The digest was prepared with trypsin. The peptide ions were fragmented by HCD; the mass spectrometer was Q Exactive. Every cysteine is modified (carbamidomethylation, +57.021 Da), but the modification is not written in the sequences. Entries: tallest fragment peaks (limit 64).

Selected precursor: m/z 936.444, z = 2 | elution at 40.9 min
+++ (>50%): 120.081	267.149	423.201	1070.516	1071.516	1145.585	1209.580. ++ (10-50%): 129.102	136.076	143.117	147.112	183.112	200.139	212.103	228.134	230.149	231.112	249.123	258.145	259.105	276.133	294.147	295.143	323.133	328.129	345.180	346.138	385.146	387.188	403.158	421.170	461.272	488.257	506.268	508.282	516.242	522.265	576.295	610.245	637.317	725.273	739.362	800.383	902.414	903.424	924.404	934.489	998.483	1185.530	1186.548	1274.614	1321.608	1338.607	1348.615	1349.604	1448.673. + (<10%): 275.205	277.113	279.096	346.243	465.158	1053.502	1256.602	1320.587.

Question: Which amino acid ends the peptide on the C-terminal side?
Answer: Lysine (K)

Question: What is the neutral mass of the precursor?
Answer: Computed: 1870.873 Da. Method: (m/z − 1.00728) × 2.

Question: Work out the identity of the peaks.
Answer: 147.11 (y1 +K), 294.15 (y2 +M[Oxidation]), 508.28 (y4 +TL), 637.32 (y5 +E), 800.38 (y6 +Y), 998.48 (y8 +PT), 1209.58 (y10 +PN), 1338.61 (y11 +E), 421.17 (b4), 129.10 (y1-H2O), 230.15 (y2-CH4SO), 934.49 (y8-CH4SO), 1145.59 (y10-CH4SO), 1274.61 (y11-CH4SO), 259.11 (b2-H2O), 346.14 (b3-H2O), 403.16 (b4-H2O), 516.24 (b5-H2O), 249.12 (a2), 258.15 (internal-SGI), 387.19 (internal-SGIE), 120.08 (immonium F), 136.08 (immonium Y)

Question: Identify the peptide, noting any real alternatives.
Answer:
1. EFSGIEPNPTYETLM[Oxidation]K: almost certain

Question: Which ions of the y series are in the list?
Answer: y1, y2, y4, y5, y6, y8, y10 and y11.

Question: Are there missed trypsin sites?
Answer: Count: 0.